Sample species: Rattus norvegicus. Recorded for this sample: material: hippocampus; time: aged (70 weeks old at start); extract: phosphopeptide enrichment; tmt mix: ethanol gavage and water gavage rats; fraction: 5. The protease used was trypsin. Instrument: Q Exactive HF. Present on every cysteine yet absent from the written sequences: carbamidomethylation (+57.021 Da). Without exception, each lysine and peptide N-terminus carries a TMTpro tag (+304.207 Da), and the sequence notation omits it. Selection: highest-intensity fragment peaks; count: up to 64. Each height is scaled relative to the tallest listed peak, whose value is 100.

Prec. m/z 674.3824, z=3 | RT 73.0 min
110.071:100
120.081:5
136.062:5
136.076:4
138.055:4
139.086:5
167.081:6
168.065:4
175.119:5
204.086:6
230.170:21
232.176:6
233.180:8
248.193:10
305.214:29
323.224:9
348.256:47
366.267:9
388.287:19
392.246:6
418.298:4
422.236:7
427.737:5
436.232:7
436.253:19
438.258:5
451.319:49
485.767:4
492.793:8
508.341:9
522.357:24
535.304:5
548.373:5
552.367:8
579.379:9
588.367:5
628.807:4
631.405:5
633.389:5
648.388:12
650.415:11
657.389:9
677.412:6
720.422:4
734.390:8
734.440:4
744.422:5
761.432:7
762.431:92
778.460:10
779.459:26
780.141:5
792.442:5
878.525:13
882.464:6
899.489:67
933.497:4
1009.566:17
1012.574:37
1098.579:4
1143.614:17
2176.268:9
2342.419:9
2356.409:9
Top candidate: ETLNHLMVEQAK
Conf.: confident, 99%
Alternative assignments: none close
Cleavages seen: 10 of 11
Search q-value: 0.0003
From protein: Unconventional myosin-Va (Myo5a, Q9QYF3)
Organism: Rattus norvegicus
Peak identities: 110.071 = immonium H, 305.214 = cleaved tag, 451.319 = y1, 522.357 = y2, 535.304 = b2, 633.389 = y3-NH3, 648.388 = b3, 650.415 = y3, 734.440 = a4, 744.422 = b4-H2O, 762.431 = b4, 779.459 = y4, 878.525 = y5, 882.464 = b5-NH3, 899.489 = b5, 1009.566 = y6, 1012.574 = b6, 1143.614 = b7